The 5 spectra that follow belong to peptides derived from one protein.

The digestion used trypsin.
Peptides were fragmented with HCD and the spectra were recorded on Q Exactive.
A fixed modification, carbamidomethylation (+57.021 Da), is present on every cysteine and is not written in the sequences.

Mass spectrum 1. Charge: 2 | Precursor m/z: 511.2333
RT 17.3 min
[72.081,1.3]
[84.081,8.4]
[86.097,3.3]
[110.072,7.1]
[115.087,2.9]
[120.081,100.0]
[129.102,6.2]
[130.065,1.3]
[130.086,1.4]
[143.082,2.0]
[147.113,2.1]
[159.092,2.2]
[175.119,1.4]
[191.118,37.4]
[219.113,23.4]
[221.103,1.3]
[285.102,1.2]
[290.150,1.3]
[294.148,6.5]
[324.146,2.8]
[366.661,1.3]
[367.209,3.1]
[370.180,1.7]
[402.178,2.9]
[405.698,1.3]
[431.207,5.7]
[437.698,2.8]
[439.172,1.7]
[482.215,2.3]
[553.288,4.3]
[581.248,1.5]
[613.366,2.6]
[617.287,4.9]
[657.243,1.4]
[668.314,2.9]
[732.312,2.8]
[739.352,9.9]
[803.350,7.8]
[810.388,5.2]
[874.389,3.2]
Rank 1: FAADWHM[Oxidation]K, probability 0.99
Explained peaks: {"120.08": "immonium F", "191.12": "a2", "219.11": "b2", "739.35": "y6-CH4SO", "84.08": "immonium K-NH3", "803.35": "y6", "110.07": "immonium H", "294.15": "y2", "129.10": "y1-H2O", "431.21": "y3", "810.39": "y7-CH4SO", "617.29": "y4", "553.29": "y4-CH4SO", "874.39": "y7", "367.21": "y3-CH4SO", "402.18": "y6++", "115.09": "internal-AA-CO", "668.31": "y5-CH4SO", "324.15": "internal-WH", "437.70": "y7++", "732.31": "y5", "159.09": "immonium W", "147.11": "y1", "143.08": "internal-AA", "439.17": "internal-DWH", "370.18": "y6-CH4SO++", "130.09": "y1-NH3", "405.70": "y7-CH4SO++", "290.15": "b3", "366.66": "y5++", "285.10": "internal-HM[Oxidation]"}

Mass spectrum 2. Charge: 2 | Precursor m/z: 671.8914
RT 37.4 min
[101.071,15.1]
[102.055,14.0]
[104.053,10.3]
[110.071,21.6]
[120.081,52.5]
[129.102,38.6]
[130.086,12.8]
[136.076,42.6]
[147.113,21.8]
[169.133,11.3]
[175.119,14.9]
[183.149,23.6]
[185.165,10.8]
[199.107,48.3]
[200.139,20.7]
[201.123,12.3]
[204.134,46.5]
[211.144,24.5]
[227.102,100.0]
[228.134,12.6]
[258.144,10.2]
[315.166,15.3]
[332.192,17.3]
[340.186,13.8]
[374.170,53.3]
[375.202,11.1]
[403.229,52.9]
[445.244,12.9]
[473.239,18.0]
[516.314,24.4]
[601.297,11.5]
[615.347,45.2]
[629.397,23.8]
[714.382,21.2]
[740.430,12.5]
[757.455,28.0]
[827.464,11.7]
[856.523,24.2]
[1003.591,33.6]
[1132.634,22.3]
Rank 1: IPEFVQLIAQGK, probability 0.99
Explained peaks: {"227.10": "internal-PE", "374.17": "internal-PEF", "403.23": "y4", "120.08": "immonium F", "199.11": "internal-PE-CO", "204.13": "y2", "615.35": "y11++", "129.10": "y1-H2O", "1003.59": "y9", "757.46": "y7", "211.14": "b2", "516.31": "y5", "856.52": "y8", "629.40": "y6", "183.15": "a2", "1132.63": "y10", "147.11": "y1", "714.38": "b6", "200.14": "internal-VQ-CO", "473.24": "internal-PEFV", "332.19": "y3", "315.17": "y3-NH3", "101.07": "immonium Q", "102.06": "immonium E", "340.19": "b3", "130.09": "y1-NH3", "228.13": "internal-VQ", "740.43": "y7-NH3", "827.46": "b7", "601.30": "internal-PEFVQ", "375.20": "internal-FVQ"}

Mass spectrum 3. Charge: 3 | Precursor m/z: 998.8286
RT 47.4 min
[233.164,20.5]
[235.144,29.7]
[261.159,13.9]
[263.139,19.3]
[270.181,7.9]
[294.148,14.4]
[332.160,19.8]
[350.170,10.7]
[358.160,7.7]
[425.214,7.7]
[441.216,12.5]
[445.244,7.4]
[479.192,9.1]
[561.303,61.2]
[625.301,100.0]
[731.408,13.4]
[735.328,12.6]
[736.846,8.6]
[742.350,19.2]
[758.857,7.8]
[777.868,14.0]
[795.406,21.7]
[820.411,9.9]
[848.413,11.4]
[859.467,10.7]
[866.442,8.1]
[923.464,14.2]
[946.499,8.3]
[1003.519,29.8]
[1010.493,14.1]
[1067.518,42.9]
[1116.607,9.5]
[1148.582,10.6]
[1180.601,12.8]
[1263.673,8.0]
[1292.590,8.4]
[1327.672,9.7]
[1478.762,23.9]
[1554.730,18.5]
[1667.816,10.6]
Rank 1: VYSIDELKAEGYDAIFIGSGAGLPSFM[Oxidation]K, probability 0.99
Explained peaks: {"625.30": "y5", "561.30": "y5-CH4SO", "1067.52": "y11", "1003.52": "y11-CH4SO", "235.14": "a2", "795.41": "y7", "233.16": "internal-IF-CO", "332.16": "b3-H2O", "263.14": "b2", "742.35": "b13++", "1554.73": "b14", "294.15": "y2", "923.46": "y9", "1010.49": "y10", "777.87": "b14++", "261.16": "internal-IF", "731.41": "y7-CH4SO", "1180.60": "y12", "441.22": "y3", "859.47": "y9-CH4SO", "350.17": "b3", "1667.82": "b15", "1148.58": "b10", "820.41": "b7", "1327.67": "y13", "1116.61": "y12-CH4SO", "479.19": "internal-PSFM[Oxidation]", "946.50": "y10-CH4SO", "866.44": "y8", "1263.67": "y13-CH4SO", "425.21": "y8-NH3++", "358.16": "internal-IDE", "445.24": "b4-H2O"}

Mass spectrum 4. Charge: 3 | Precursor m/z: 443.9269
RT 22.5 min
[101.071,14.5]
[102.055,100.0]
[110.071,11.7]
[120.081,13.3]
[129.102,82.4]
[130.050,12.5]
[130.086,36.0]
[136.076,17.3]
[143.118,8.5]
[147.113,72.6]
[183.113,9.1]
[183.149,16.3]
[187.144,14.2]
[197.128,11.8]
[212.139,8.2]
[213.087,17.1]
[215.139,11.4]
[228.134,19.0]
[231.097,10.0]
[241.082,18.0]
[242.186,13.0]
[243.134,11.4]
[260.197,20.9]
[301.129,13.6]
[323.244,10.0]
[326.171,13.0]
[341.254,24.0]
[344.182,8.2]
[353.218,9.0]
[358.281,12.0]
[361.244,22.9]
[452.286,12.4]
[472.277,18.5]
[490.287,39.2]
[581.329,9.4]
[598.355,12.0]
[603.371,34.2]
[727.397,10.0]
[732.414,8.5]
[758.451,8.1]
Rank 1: KLVQEEIETIK, probability 0.99
Explained peaks: {"102.06": "immonium E", "129.10": "y1-H2O", "147.11": "y1", "490.29": "y4", "130.09": "y1-NH3", "603.37": "y5", "341.25": "b3", "361.24": "y3", "260.20": "y2", "228.13": "internal-VQ", "472.28": "y4-H2O", "213.09": "internal-ET-H2O", "101.07": "immonium Q", "187.14": "internal-TI-CO", "326.17": "internal-IET-H2O", "242.19": "b2", "452.29": "b4-NH3", "598.36": "b5", "197.13": "internal-TI-H2O", "215.14": "internal-TI", "243.13": "internal-EI", "323.24": "b3-H2O", "231.10": "internal-ET", "727.40": "b6", "581.33": "b5-NH3", "732.41": "y6", "344.18": "internal-IET"}

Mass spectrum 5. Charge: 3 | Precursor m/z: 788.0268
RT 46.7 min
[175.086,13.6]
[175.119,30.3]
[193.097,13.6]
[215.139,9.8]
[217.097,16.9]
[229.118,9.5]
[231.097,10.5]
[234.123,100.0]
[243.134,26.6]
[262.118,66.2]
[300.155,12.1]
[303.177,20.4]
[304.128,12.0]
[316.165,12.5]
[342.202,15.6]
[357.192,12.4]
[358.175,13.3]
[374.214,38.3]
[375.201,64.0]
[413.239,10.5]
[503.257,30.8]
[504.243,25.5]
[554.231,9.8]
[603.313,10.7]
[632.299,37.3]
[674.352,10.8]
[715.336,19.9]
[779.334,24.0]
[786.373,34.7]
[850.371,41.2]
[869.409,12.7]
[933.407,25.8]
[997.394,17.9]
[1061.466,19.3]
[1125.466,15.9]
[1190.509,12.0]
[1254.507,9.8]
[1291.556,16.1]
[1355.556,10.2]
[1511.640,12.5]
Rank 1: NFLEVALGYTEQM[Oxidation]AM[Oxidation]EEAQR, probability 0.99
Explained peaks: {"234.12": "a2", "262.12": "b2", "375.20": "b3", "850.37": "y7", "374.21": "y3", "632.30": "y5", "786.37": "y7-CH4SO", "503.26": "y4", "175.12": "y1", "243.13": "internal-LE", "933.41": "y8-CH4SO", "504.24": "b4", "779.33": "y6", "303.18": "y2", "715.34": "y6-CH4SO", "1061.47": "y9-CH4SO", "1291.56": "y11-CH4SO", "1125.47": "y9", "342.20": "internal-LEV", "358.18": "b3-NH3", "1511.64": "y13-CH4SO", "357.19": "b3-H2O", "300.16": "internal-EVA", "1190.51": "y10-CH4SO", "674.35": "b6", "603.31": "b5", "413.24": "internal-LEVA", "231.10": "internal-TE", "1355.56": "y11", "215.14": "internal-LE-CO", "554.23": "y9-H2O++", "1254.51": "y10", "229.12": "internal-EV"}

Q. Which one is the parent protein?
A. Glutamate synthase (NADPH), homotetrameric (Cthe_0372, A3DCD1, Acetivibrio thermocellus).

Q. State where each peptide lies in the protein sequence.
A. NFLEVALGYTEQMAMEEAQR (22-41), IPEFVQLIAQGK (60-71), FAADWHMK (120-127), KLVQEEIETIK (191-201), VYSIDELKAEGYDAIFIGSGAGLPSFMK (216-243).

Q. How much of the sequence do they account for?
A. 79 of the 464 residues, or 17%.